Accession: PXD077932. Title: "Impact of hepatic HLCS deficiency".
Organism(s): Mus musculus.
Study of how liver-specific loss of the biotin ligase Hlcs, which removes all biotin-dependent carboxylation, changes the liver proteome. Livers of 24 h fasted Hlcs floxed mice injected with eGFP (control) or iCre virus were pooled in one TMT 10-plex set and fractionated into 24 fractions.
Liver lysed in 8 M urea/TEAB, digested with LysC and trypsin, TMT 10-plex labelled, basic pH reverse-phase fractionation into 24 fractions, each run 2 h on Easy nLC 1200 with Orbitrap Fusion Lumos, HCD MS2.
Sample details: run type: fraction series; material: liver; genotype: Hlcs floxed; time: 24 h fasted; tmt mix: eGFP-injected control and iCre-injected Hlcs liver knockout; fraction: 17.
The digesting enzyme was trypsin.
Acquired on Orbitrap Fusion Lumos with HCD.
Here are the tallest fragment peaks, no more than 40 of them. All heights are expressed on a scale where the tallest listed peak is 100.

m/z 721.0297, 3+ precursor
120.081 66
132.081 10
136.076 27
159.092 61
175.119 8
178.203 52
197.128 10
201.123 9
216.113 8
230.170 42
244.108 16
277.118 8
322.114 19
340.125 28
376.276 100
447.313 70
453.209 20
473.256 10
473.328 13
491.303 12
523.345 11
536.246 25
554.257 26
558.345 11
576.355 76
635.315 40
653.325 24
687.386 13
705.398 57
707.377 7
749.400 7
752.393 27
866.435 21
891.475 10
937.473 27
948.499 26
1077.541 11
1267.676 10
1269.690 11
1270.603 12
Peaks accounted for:
y1 +K(tmt): 376.276
y2 +A: 447.313
y3 +E: 576.355
y4 +E: 705.398
y5 +W: 891.475
y6 +G: 948.499
y7 +E: 1077.541
b3 +SDH: 340.125
b4 +L: 453.209
b5 +T: 554.257
b6 +V: 653.325
b7 +V: 752.393
b8 +N: 866.435
b9 +A: 937.473
b12 +FEG: 1270.603
y3-H2O: 558.345
y4-H2O: 687.386
b3-H2O: 322.114
b5-H2O: 536.246
b6-H2O: 635.315
internal TV: 201.123
internal GW-CO: 216.113
internal GW: 244.108
internal FE: 277.118
immonium F: 120.081
immonium W: 159.092
tag ion: 230.170
Candidate sequences:
  SDHLTVVNAFEGWEEAK(tmt) | 0.99
Calculated mass: 2160.0690 Da
Precursor mass error: -0.8 ppm
Intensity explained: 82%
Cleavages seen: 14 of 16
Protein: ATP-dependent DNA/RNA helicase DHX36 (Dhx36, Q8VHK9)
Species: Mus musculus
Neutral mass: 2160.067 Da
Order taken from the database: S1-H3